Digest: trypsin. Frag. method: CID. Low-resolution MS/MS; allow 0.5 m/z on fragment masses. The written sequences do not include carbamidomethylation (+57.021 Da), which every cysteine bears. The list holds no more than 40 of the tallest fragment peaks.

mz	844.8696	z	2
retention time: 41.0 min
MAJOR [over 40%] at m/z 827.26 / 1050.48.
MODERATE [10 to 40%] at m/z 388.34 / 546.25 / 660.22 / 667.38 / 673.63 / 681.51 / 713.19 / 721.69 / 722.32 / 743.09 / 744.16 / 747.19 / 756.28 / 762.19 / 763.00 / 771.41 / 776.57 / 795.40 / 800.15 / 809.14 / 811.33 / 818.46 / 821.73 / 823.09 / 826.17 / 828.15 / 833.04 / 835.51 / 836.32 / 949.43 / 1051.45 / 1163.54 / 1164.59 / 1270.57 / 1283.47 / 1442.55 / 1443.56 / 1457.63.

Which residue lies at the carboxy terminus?
That is arginine (R).

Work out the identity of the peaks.
388.34 y(4), 546.25 y(6), 835.51 y(8), 949.43 y(9), 1050.48 y(10), 1270.57 y(12), 1442.55 y(14), 771.41 y(15)²⁺, 1457.63 b(14), 1283.47 b(12)-H2O, 1051.45 y(10) 13C, 1443.56 y(14) 13C

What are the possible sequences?
FVGDGYTNCEASGVGR
Confidence: 99%